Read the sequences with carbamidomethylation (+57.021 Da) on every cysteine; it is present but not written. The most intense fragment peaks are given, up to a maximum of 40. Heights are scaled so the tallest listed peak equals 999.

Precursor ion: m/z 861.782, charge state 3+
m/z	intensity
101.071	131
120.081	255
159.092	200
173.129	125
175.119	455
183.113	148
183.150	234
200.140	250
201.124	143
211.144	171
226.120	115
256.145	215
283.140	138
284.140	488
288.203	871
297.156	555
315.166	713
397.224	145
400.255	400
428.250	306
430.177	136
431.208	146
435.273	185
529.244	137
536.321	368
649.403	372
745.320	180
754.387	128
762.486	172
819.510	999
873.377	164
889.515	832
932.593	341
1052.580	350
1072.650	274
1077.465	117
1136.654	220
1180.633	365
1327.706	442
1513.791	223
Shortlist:
#1 VTNIPQGM(+15.99)VTDQFGM(+15.99)IGLLTFIR, 0.99
Elemental formula: C115H187N29O34S2
Monoisotopic mass: 2582.3237 Da
Share of listed intensity explained: 62%
Cleavages seen: 12 of 22
Protein: CCR4-NOT transcription complex subunit 2 (CNOT2, Q9NZN8)
Organism: Homo sapiens
Neutral mass: 2582.324 Da
Peak assignments: y_1 (175.119), y_2 (288.203), y_3 (435.273), y_4 (536.321), y_5 (649.403), y_6 (762.486), y_7 (819.510), y_8 (932.593), y_10 (1136.654), b_2 (201.124), b_3 (315.166), b_4 (428.250), y_10-CH4SO (1072.650), b_2-H2O (183.113), b_3-H2O (297.156), a_2 (173.129), a_4 (400.255), PQ internal (226.120), PQG internal (283.140), PQGM(+15.99) internal (430.177), PQGM(+15.99)V internal (529.244), Q immonium (101.071), F immonium (120.081)
Likely also present: IPWFQYPIIYDIR, 2+, precursor 862.46. Ions: b_2 (211.144), b_3 (397.224), y_7 (889.515), y_8 (1052.580), y_9 (1180.633), y_10 (1327.706), y_11 (1513.791)

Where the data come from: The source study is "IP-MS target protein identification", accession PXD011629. Conditions of this sample: material: SDS-PAGE gel band of immunoprecipitate; treatment: immunoprecipitation with monoclonal antibody; extract: antibody pull-down, in-gel digest. The proteins underwent trypsin digestion. Peptide fragmentation: HCD.